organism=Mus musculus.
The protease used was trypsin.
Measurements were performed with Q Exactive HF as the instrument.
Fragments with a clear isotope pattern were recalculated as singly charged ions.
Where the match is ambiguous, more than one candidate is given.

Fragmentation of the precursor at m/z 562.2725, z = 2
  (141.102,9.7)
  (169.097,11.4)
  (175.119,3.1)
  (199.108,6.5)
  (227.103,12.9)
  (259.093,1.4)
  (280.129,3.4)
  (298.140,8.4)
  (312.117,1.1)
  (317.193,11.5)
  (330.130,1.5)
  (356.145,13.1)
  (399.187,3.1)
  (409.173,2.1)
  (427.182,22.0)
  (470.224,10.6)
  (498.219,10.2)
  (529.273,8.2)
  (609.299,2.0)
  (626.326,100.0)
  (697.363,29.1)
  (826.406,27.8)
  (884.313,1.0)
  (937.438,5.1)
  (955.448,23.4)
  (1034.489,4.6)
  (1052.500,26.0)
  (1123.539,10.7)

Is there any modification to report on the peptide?
Modifications to report: none.

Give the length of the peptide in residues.
Number of residues: 11.

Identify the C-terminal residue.
R = arginine.

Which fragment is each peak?
y1 +R: 175.119
y3 +AA: 317.193
y5 +PD: 529.273
y6 +P: 626.326
y7 +A: 697.363
y8 +E: 826.406
y9 +E: 955.448
y10 +P: 1052.500
b2 +AP: 169.097
b3 +E: 298.140
b4 +E: 427.182
b5 +A: 498.219
y6-NH3: 609.299
y9-H2O: 937.438
y10-H2O: 1034.489
b3-H2O: 280.129
b4-H2O: 409.173
a2: 141.102
a4: 399.187
a5: 470.224
parent: 1123.539
internal-PE-CO: 199.108
internal-PE: 227.103
internal-EE: 259.093
internal-EEA-H2O: 312.117
internal-EEA: 330.130
internal-PEE: 356.145

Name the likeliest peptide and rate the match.
APEEAPPDAAR
Match probability: 99%

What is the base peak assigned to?
That peak, m/z 626.326, is y6: the last 6 residues (PPDAAR), charge 1+.

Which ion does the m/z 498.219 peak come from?
At m/z 498.219: b5, corresponding to the first 5 residues (APEEA), charge 1+.

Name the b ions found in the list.
b2, b3, b4 and b5.